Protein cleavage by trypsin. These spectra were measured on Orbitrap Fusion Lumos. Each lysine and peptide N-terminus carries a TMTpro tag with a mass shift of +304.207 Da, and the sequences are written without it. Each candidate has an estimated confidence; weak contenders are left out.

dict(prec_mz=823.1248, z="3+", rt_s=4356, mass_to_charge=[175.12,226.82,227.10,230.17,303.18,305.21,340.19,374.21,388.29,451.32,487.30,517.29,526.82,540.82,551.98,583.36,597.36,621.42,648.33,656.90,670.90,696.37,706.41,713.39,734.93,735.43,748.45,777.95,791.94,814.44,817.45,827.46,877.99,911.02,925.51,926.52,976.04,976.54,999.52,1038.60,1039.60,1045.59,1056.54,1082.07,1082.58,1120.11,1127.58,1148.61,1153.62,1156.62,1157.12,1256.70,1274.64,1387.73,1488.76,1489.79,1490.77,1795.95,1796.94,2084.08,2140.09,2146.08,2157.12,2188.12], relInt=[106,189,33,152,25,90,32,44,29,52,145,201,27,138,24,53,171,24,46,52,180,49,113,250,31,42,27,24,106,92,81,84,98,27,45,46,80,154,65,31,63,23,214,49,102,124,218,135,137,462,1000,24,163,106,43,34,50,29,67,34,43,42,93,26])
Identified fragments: 175.12 [y1+], 227.10 [internal PE], 303.18 [y2+], 305.21 [tag ion], 340.19 [internal PEL], 374.21 [y3+], 487.30 [y4+], 517.29 [b2+], 540.82 [b4++], 597.36 [b5++], 648.33 [b3+], 670.90 [b6++], 696.37 [y6-NH3+], 706.41 [b7++], 713.39 [y6+], 734.93 [b8++], 735.43 [b8++ iso1], 791.94 [b9++], 814.44 [y7+], 817.45 [p-NH3+++], 827.46 [b10++], 877.99 [b11++], 926.52 [b12++], 976.04 [y15++], 976.54 [y15++ iso1], 999.52 [y9+], 1056.54 [y10+], 1127.58 [y11+], 1274.64 [y12+], 1387.73 [y13+]
Candidate: PDMKLFAGNATPELAQR
Est. probability: 99%
Runners-up: none
Modifications: only the fixed ones | Elemental formula: C97[13C]14H181N25[15N]4O31S | Calculated mass: 2466.3550 Da | Precursor mass error: -1.0 ppm | Cleavages seen: 15 of 16 | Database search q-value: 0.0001